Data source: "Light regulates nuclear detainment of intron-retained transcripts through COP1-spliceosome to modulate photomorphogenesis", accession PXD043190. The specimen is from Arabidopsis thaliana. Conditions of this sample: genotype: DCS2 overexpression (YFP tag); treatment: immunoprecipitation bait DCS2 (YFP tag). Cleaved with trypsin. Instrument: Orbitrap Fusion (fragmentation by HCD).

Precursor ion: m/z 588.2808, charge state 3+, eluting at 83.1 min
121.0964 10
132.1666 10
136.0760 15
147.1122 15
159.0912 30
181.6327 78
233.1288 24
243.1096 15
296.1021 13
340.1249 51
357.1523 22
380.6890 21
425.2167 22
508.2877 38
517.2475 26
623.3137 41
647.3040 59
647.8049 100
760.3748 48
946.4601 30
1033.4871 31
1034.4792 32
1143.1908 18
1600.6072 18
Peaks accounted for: 136.0760 is imm. Y, 159.0912 is imm. W, 243.1096 is b2, 340.1249 is b3-NH3, 357.1523 is b3, 380.6890 is y6++, 508.2877 is y4, 517.2475 is y8++, 623.3137 is y5, 647.3040 is y10++, 760.3748 is y6, 946.4601 is y7, 1033.4871 is y8
Sequence: QNNIPYSWHDFVSR 99%
Modified residues: none
Chemical formula: C80H111N23O23
Matched intensity: 56%
Bond coverage: 8 of 13
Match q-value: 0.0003
Order not fixed by the main ion series: Q1-N2, P5-Y6, F11-R14